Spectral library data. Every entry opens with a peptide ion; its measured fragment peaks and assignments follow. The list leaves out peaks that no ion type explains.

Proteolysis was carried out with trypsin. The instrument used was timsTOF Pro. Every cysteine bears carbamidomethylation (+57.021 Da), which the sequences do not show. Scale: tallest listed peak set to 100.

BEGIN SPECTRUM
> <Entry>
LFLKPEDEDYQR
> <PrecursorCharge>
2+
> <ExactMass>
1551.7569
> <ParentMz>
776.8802
  Peak m/z    rel_int      label
   1250.57          3        b10
   1179.52          7         y9
   1051.42        100         y8
    825.32          3         y6
    768.38          3 precursor-17^2
    646.80          5      y10^2
    590.26          6       y9^2
    526.21         13       y8^2
    502.33          7         b4
    466.23         13         y3
    374.24          4         b3
    233.16          4         a2
END SPECTRUM
How sure: very strong, 98%

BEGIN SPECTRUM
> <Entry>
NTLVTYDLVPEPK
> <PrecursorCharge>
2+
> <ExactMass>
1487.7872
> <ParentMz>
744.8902
  Peak m/z    rel_int      label
   1161.61         35   y10 iso1
   1160.62         28        y10
   1142.61          5     y10-18
   1061.54        100         y9
    960.50         23         y8
    797.43         35         y7
    736.38         13 precursor-17^2
    692.35          6         b6
    682.40         12         y6
    679.37          6   y12-17^2
    674.34          9      b6-18
    569.33         14         y5
    511.28          6      b5-18
    470.26         23         y4
    411.22         10      b4-17
    329.18         24         b3
    312.15          9      b3-17
    301.18          8         a3
END SPECTRUM
How sure: very strong, 99%

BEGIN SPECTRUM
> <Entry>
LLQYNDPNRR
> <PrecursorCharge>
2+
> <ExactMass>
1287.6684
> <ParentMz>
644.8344
  Peak m/z    rel_int      label
   1062.49          4         y8
   1046.48          6 y8-17 iso1
   1045.47          6      y8-17
    934.44          7         y7
    917.41         13      y7-17
    754.35         11      y6-17
    747.36         24         b6
    730.34          4      b6-17
    657.33          4         y5
    640.30          5      y5-17
    636.32         25 precursor-17^2
    635.83          5 precursor-18^2
    632.34          3         b5
    588.29          6       y9^2
    579.78          2    y9-17^2
    542.31        100         y4
    531.75         10       y8^2
    525.28         30      y4-17
    523.24          7    y8-17^2
    522.75          3    y8-18^2
    521.19         18 internal QYND
    518.29          2         b4
    490.30          2         a4
    467.72          4       y7^2
    428.23          4      y3-17
    393.13          3 internal YND
    368.20          5 internal PNR
    355.23         11         b3
    331.21          2         y2
    242.15          2 internal LQ
END SPECTRUM
How sure: very strong, 99%

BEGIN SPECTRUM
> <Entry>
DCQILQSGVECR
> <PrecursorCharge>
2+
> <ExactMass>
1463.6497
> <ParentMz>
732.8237
  Peak m/z    rel_int      label
   1189.59          9        y10
   1061.53         29         y9
   1044.50          3      y9-17
    948.45         83         y8
    931.41          2      y8-17
    930.43          3      y8-18
    845.38          5         b7
    835.36        100         y7
    818.33          8      y7-17
    817.35          9      y7-18
    758.34         11         b6
    741.33          2      b6-17
    707.30         78         y6
    630.28         22         b5
    620.27         37         y5
    595.30          6      y10^2
    586.30          2   y10-18^2
    563.25         12         y4
    517.20         54         b4
    500.17          4      b4-17
    464.18         16         y3
    404.12         60         b3
    402.18          3 internal CQI
    387.10          3      b3-17
    335.14          7         y2
    318.12          3      y2-17
    289.09          4 internal CQ
    276.06          6         b2
END SPECTRUM
How sure: very strong, 99%